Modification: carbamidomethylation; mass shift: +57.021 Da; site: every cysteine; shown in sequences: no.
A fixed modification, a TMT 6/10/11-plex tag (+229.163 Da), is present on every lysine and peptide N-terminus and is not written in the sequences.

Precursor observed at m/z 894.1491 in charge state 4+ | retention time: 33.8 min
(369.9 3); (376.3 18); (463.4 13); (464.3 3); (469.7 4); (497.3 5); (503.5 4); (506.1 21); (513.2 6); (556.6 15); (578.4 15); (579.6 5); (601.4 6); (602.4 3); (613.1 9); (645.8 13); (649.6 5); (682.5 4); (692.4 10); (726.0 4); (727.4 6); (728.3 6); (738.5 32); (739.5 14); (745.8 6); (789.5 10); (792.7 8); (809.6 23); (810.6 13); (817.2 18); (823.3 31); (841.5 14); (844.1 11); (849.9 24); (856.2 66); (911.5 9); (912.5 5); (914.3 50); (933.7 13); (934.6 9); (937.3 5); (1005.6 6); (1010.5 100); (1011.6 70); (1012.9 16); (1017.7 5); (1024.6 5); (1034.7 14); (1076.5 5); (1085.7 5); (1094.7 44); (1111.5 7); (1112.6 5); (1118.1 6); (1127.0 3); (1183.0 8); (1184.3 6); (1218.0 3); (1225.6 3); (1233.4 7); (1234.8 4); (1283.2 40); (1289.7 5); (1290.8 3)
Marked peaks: [(376.3, "y1"), (463.4, "y2"), (578.4, "y3"), (738.5, "y4"), (369.9, "y4^2+"), (809.6, "y5"), (1024.6, "y7"), (1111.5, "y8"), (556.6, "y8^2+"), (613.1, "y9^2+"), (727.4, "y12^2+"), (856.2, "y14^2+"), (933.7, "y16^2+"), (682.5, "b4"), (911.5, "b6"), (1010.5, "b7"), (1289.7, "b10-H3PO4"), (1183.0, "b21-H3PO4^2+"), (464.3, "y2 M+1"), (739.5, "y4 M+1"), (810.6, "y5 M+1"), (912.5, "b6 M+1"), (1011.6, "b7 M+1"), (1112.6, "y8 M+1"), (1290.8, "b10-H3PO4 M+1")]
Hits:
* TSTYDNVPS(+79.97)LPGS(+79.97)PGEEASALSSQACDSK: more likely than not, 70%
* TSTYDNVPSLPGS(+79.97)PGEEAS(+79.97)ALSSQACDSK: less likely, 20%
Observed mass: 3572.567 Da

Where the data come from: The specimen is from Homo sapiens. Sample details: strain: ALL-5 primary acute lymphoblastic leukemia cells; material: cells (G1 phase, elutriated); health: acute lymphoblastic leukemia; medium: Iscove's Modified Dulbecco's Medium with supplements; extract: phosphopeptide enriched (TiO2 and Fe-NTA). Digested with trypsin. The mass spectrometer was Orbitrap Fusion Lumos. Expect fragment mass errors of up to 0.5 m/z.